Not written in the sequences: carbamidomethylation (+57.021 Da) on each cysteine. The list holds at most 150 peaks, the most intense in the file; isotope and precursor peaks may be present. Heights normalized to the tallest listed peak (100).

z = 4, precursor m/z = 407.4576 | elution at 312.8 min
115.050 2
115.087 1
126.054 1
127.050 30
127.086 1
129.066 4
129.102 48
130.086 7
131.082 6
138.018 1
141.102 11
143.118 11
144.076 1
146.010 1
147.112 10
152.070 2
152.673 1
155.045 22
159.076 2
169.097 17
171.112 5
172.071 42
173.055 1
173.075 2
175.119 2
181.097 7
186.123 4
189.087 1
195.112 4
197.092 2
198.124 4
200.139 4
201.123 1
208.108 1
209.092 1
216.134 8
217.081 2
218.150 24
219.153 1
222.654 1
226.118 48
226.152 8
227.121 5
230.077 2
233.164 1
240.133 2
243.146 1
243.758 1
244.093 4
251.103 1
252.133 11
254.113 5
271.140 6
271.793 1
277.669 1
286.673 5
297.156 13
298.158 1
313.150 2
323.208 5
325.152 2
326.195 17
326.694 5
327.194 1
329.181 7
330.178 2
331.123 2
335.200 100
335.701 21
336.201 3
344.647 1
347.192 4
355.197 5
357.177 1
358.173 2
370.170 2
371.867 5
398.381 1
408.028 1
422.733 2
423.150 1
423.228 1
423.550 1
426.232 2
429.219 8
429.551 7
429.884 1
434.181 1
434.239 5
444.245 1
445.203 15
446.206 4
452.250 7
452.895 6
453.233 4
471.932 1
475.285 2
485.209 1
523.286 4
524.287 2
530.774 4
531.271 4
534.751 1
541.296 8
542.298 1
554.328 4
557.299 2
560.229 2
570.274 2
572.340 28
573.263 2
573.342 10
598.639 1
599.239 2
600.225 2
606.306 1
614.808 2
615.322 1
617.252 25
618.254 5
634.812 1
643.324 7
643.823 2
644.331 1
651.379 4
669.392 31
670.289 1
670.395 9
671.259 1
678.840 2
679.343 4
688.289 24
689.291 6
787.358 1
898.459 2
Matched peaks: 147.112 y1 +K, 218.150 y2 +A, 347.192 y3 +E, 475.285 y4 +K, 572.340 y5 +P, 286.673 y5++, 669.392 y6 +P, 335.200 y6++, 898.459 y8 +ND, 557.299 y10++ +SK, 371.867 y10+++, 614.808 y11++ +D, 643.324 y12++ +G, 429.219 y12+++, 678.840 y13++ +A, 452.895 y13+++, 172.071 b2 +GN, 271.140 b3 +V, 129.102 y1-H2O, 130.086 y1-NH3, 200.139 y2-H2O, 201.123 y2-NH3, 329.181 y3-H2O, 554.328 y5-H2O, 277.669 y5-H2O++, 651.379 y6-H2O, 326.195 y6-H2O++, 634.812 y12-NH3++, 155.045 b2-NH3, 254.113 b3-NH3, 325.152 b4-NH3, 144.076 a2, 243.146 a3, 129.066 internal AG, 143.118 internal VA-CO, 171.112 internal VA, 173.055 internal GD, 195.112 internal PP, 198.124 internal SK-H2O, 216.134 internal SK, 230.077 internal ND, 244.093 internal AGD, 323.208 internal PPK, 330.178 internal SKN, 331.123 internal AGDS, 355.197 internal PKE, 358.173 internal KND, 426.232 internal PKEA, 445.203 internal DSKN, 452.250 internal PPKE, 523.286 internal PPKEA, 173.075 b2 iso1, 219.153 y2 iso1, 326.694 y6-H2O++ iso1, 327.194 y6-H2O++ iso2, 335.701 y6++ iso1, 336.201 y6++ iso2, 429.551 y12+++ iso1, 429.884 y12+++ iso2, 446.206 internal DSKN iso1, 453.233 y13+++ iso1, 524.287 internal PPKEA iso1, 573.342 y5 iso1, 643.823 y12++ iso1, 670.395 y6 iso1
Leading candidate: GNVAGDSKNDPPKEAK
Probability correct: 99%
Other candidates: none found
Elemental formula: C67H111N21O26 | Monoisotopic mass: 1625.8009 Da | Explained intensity: 65% | Cleavages seen: 12 of 15 | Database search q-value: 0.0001 | Observed mass: 1625.801 Da | Residues the ladder does not order: G1-N2, S7-K8, N9-D10

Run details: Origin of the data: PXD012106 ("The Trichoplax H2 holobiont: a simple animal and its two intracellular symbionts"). Sampled organism(s): Trichoplax sp. H2. Conditions of this sample: material: whole animals. Protease: trypsin. Recorded with HCD fragmentation (instrument: Q Exactive).